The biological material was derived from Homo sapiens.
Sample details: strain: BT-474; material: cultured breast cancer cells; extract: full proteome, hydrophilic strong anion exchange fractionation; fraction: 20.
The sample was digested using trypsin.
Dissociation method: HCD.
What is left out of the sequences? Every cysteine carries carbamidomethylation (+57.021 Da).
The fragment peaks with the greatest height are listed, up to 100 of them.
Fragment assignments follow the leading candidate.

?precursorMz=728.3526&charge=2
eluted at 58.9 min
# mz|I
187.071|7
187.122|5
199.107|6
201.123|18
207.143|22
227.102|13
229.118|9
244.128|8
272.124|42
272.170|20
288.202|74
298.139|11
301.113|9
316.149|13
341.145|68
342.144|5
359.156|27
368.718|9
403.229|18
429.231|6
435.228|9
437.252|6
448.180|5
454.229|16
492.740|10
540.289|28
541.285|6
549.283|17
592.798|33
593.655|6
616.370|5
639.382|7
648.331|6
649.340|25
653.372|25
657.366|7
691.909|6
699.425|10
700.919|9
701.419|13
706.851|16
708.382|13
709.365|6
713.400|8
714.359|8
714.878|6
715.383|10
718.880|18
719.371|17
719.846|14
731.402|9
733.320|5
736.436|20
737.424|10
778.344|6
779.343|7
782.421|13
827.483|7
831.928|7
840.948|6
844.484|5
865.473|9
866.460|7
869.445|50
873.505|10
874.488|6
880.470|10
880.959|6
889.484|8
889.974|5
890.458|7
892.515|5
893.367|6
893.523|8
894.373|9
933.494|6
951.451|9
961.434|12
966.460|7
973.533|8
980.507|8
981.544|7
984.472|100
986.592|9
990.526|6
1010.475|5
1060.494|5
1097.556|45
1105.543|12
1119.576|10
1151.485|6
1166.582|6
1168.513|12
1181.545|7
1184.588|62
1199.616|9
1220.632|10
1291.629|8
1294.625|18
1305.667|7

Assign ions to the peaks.
y2 = 288.202; y3 = 403.229; y4 = 540.289; y5 = 653.372; y6 = 782.421; y7 = 869.445; y7^2+ = 435.228; y8 = 984.472; y8^2+ = 492.740; y9 = 1097.556; y9^2+ = 549.283; y10 = 1184.588; y10^2+ = 592.798; y11^2+ = 649.340; b2 = 272.124; b3 = 359.156; b10 = 1168.513; y8-18 = 966.460; y10-18 = 1166.582; b3-18 = 341.145; b4-18 = 454.229; a2 = 244.128; prec-17^2+ = 719.846; internal-IS = 201.123; internal-LD = 229.118; internal-SLD-18 = 298.139; internal-SLD = 316.149; internal-ISLD = 429.231

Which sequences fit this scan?
1. [Carbamyl]-DISLDSELHDLR, confident, 99%